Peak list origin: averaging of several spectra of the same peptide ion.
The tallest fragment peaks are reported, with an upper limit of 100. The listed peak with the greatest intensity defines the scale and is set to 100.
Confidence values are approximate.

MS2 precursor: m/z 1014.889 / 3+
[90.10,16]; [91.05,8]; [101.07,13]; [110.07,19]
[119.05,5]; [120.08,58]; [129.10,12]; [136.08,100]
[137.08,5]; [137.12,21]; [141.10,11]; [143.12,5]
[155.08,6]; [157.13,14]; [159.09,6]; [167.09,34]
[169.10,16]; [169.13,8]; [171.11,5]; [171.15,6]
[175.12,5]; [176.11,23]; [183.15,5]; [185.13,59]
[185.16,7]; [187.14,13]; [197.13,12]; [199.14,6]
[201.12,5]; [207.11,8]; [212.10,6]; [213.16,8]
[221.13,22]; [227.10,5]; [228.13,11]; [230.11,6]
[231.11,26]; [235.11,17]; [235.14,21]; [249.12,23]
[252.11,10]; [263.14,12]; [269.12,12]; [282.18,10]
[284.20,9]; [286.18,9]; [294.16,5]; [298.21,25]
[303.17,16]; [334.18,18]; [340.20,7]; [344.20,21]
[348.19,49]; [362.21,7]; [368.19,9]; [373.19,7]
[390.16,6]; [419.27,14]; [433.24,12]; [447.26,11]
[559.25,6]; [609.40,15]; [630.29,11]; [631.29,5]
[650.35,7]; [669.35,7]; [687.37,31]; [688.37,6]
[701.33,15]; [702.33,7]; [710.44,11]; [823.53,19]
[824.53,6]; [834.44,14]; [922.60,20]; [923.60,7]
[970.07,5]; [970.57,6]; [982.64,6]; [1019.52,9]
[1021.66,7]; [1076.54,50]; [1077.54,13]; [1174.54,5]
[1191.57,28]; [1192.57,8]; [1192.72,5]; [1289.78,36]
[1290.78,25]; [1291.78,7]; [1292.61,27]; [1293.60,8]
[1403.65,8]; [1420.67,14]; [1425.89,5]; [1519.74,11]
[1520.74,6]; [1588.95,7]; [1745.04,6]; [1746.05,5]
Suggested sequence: FTIAASFGNVH[+57.0215]GVYK[+57.0215]PGNVVLTPTILR[+57.0215] (prob. 90%)
Modifications: carbamidomethylation on H11, carbamidomethylation on K15 and carbamidomethylation on R27 | Formula: C140H220N38O38 | Calculated monoisotopic mass: 3041.6451 Da | From protein: Fructose-bisphosphate aldolase class 2 (fbaA, P0AB71) | Residues: 217-243 | Taxon: Escherichia coli | Order not fixed by the main ion series: F1-T2, A5-G12, V13-P23, T24-R27
Fragment ions: 120.08 is Imm-F, 136.08 is Imm-Y, 221.13 is a_2, 231.11 is b_2-H2O, 249.12 is b_2, 334.18 is a_3, 344.20 is b_3-H2O, 362.21 is b_3, 433.24 is b_4, 559.25 is y_4, 630.29 is b_12++, 710.44 is a_7

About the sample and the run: Organism of origin: Escherichia coli. Acquired with HCD fragmentation. MS2 resolution: low (0.5 m/z tolerance).